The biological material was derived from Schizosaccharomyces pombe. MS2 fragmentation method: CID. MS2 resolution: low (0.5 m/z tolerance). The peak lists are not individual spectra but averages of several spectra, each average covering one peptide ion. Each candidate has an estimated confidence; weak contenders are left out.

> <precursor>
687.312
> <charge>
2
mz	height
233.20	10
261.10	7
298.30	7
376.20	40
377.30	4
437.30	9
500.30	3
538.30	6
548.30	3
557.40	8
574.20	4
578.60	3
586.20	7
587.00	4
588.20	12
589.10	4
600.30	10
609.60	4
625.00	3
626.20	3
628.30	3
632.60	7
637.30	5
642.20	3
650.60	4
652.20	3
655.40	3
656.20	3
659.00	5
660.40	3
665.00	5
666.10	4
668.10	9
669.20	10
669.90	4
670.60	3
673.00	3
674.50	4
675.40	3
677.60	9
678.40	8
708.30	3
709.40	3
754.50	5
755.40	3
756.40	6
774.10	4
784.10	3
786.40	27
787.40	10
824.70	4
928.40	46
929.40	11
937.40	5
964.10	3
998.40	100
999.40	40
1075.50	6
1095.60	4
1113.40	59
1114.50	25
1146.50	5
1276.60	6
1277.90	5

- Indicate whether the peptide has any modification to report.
  No.

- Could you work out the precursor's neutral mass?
  1372.609 Da, calculated as (m/z − 1.00728) × 2.

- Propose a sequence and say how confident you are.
  PYDPDWYYVR - 99%

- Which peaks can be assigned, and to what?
  233.20 a2, 261.10 b2, 376.20 b3, 377.30 b3 iso1, 437.30 y3, 557.40 y8²⁺, 588.20 b5, 589.10 b5 iso1, 600.30 y4, 786.40 y5, 787.40 y5 iso1, 937.40 b7, 998.40 y7, 999.40 y7 iso1, 1113.40 y8, 1114.50 y8 iso1, 1276.60 y9